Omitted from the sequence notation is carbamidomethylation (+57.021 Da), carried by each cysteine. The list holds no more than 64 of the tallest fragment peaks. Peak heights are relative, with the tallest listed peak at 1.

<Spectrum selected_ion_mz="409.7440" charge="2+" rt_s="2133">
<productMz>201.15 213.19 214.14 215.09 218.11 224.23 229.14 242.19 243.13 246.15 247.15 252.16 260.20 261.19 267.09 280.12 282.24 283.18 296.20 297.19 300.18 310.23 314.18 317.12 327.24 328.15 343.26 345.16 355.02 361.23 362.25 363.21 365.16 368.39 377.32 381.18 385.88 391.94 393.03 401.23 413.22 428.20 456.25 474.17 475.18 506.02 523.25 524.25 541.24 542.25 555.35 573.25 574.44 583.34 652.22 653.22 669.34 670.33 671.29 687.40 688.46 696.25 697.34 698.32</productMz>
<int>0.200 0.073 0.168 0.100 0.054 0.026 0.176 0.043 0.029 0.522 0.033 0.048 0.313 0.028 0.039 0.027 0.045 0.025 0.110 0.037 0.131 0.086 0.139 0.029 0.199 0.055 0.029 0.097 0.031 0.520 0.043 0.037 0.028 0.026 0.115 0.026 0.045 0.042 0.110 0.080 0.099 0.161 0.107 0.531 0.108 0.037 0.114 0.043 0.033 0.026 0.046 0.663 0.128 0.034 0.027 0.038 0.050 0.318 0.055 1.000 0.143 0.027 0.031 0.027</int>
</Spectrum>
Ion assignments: 260.20 [y2]; 361.23 [y3]; 474.17 [y4]; 573.25 [y5]; 687.40 [y6]; 246.15 [b2]; 345.16 [b3]; 242.19 [y2-H2O]; 343.26 [y3-H2O]; 555.35 [y5-H2O]; 229.14 [b2-NH3]; 541.24 [b5-H2O]; 218.11 [a2]; 317.12 [a3]; 362.25 [y3 M+1]; 475.18 [y4 M+1]; 574.44 [y5 M+1]; 688.46 [y6 M+1]
Call: MNVLTIK
Estimated probability: 0.99
Formula: C36H67N9O10S
Monoisotopic mass: 817.4732 Da
Explained intensity: 57%
Backbone bonds with an ion: 5 of 6
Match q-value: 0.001

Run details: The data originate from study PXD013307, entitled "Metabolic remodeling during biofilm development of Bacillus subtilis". Taxonomy: Bacillus subtilis subsp. subtilis NCIB 3610 = ATCC 6051 = DSM 10. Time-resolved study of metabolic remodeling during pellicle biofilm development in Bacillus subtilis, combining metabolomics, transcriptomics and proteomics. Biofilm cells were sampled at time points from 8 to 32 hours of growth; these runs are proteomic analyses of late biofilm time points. Experimental condition: strain: NCIB 3610; material: pellicle biofilm cells; time: 32 h. The enzyme used for digestion was trypsin. The peptide ions were fragmented by HCD. Expect fragment mass errors of up to 0.5 m/z.